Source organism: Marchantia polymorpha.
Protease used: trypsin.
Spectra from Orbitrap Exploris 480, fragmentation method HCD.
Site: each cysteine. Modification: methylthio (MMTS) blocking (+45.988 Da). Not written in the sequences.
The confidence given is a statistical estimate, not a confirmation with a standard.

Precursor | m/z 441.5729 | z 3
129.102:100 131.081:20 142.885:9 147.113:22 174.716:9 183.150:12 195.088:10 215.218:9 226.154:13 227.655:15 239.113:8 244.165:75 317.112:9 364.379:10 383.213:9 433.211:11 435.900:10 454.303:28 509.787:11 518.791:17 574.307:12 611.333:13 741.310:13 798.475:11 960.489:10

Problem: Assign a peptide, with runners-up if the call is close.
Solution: TGQHTSEKPLPK
Chance of being right: 99%

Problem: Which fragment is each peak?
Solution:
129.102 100 y1-H2O
131.081 20 a2
142.885 9 ?
147.113 22 y1
174.716 9 ?
183.150 12 ?
195.088 10 ?
215.218 9 ?
226.154 13 y2-H2O
227.655 15 y4++
239.113 8 int(HT)
244.165 75 y2
317.112 9 ?
364.379 10 ?
383.213 9 ?
433.211 11 ?
435.900 10 precursor-NH3+++
454.303 28 y4
509.787 11 y9-H2O++
518.791 17 y9++
574.307 12 y10-NH3++
611.333 13 y11++
741.310 13 b7
798.475 11 y7
960.489 10 ?

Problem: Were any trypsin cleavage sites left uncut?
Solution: No site was missed.

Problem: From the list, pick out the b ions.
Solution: b7.